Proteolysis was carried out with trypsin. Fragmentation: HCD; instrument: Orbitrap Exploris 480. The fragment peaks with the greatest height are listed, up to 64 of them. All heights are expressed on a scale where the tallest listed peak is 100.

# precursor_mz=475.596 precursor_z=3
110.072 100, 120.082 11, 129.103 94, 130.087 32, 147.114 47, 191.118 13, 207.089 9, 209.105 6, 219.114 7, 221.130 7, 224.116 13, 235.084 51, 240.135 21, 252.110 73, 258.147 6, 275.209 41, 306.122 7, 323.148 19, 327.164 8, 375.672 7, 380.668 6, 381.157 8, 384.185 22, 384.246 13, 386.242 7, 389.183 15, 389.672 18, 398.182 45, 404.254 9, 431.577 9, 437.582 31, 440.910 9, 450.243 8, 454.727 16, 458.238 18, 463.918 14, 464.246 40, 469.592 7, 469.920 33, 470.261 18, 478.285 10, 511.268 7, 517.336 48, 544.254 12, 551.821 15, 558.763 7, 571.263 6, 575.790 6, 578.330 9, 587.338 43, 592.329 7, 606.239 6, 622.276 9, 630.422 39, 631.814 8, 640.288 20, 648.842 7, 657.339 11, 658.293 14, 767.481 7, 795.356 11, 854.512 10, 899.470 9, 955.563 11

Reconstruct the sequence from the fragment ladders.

The precursor ion at m/z 475.596 carries charge 3+, so its neutral mass is 1423.766 Da.

Series: y; read from: C-terminus; start: water plus a proton (19.018):
y1 147.114: +128.096 = K
y2 275.209: +128.095 = K
y3 404.254: +129.045 = E
y4 517.336: +113.082 = L/I
y5 630.422: +113.086 = L/I
y6 767.481: +137.059 = H
y7 854.512: +87.031 = S
y8 955.563: +101.051 = T
From the end of the y ladder to the whole peptide (MH+): 469.21 = an unassigned stretch

b series, read from the N-terminus, starting from a proton (1.007):
b2 252.110: +251.103 = possibly H + N (order not shown)
b3 323.148: +71.038 = A
b5 571.263: +248.115 = possibly F + T (order not shown)
b6 658.293: +87.030 = S
b7 795.356: +137.063 = H

Given the precursor mass, the b ion at 323.148 and the y ion at 955.563 break bonds that are 147.07 apart: F

From these steps alone: <gap 251.103>AFTSHLLEKK. Each L may be isoleucine.

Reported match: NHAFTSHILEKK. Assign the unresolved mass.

Gap 251.103 -> NH (251.102)
Calculated mass 1423.757 Da; observed 1423.766 Da.

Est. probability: 99%
Annotated peaks: 147.114 y1 | 275.209 y2 | 404.254 y3 | 517.336 y4 | 630.422 y5 | 767.481 y6 | 384.246 y6^2 | 854.512 y7 | 955.563 y8 | 478.285 y8^2 | 551.821 y9^2 | 587.338 y10^2 | 437.582 y11^3 | 252.110 b2 | 323.148 b3 | 571.263 b5 | 658.293 b6 | 795.356 b7 | 398.182 b7^2 | 454.727 b8^2 | 511.268 b9^2 | 575.790 b10^2 | 129.103 y1-H2O | 130.087 y1-NH3 | 386.242 y3-H2O | 578.330 y10-H2O^2 | 235.084 b2-NH3 | 306.122 b3-NH3 | 640.288 b6-H2O | 389.672 b7-NH3^2 | 224.116 a2 | 469.592 p-H2O^3 | 469.920 p-NH3^3 | 191.118 internal-AF-CO | 209.105 internal-HA | 219.114 internal-AF | 240.135 internal-EK-H2O | 258.147 internal-EK | 110.072 imm H | 120.082 imm F